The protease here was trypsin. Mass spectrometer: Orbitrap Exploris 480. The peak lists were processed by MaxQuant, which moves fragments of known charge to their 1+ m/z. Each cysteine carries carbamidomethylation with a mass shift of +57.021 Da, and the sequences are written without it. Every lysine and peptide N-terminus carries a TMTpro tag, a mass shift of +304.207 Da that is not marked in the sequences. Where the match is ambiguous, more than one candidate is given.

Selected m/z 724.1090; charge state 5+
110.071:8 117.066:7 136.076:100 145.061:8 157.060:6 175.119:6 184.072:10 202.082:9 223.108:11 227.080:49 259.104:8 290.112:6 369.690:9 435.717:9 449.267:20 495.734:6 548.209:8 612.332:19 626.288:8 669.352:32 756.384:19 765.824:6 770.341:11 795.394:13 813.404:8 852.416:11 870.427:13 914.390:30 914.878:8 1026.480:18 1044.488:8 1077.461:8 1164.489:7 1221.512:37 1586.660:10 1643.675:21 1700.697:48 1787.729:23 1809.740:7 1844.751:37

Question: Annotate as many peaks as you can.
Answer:
y1 +R: 175.119
y6: 626.288
y8 +GS: 770.341
y10 +GS: 914.390
y11 +Y: 1077.461
y12 +S: 1164.489
y13 +G: 1221.512
y18: 1586.660
y19 +G: 1643.675
y20 +G: 1700.697
y21 +S: 1787.729
y22 +G: 1844.751
b2 +GS: 449.267
b3 +Y: 612.332
b4 +G: 669.352
b5 +S: 756.384
b6 +G: 813.404
b7 +G: 870.427
b9 +SS: 1044.488
b6-18: 795.394
b7-18: 852.416
b9-18: 1026.480
int. GS-28: 117.066
int. GS: 145.061
int. GSG-18: 184.072
int. GSG: 202.082
int. GSGG: 259.104
immonium H: 110.071
immonium Y: 136.076

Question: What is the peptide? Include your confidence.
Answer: GSYGSGGSSYGSGGGSYGSGGGGGGHGSYGSGSSSGGYR [secure]

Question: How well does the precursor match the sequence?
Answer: The computed m/z is 724.1089; the error is therefore +0.2 ppm.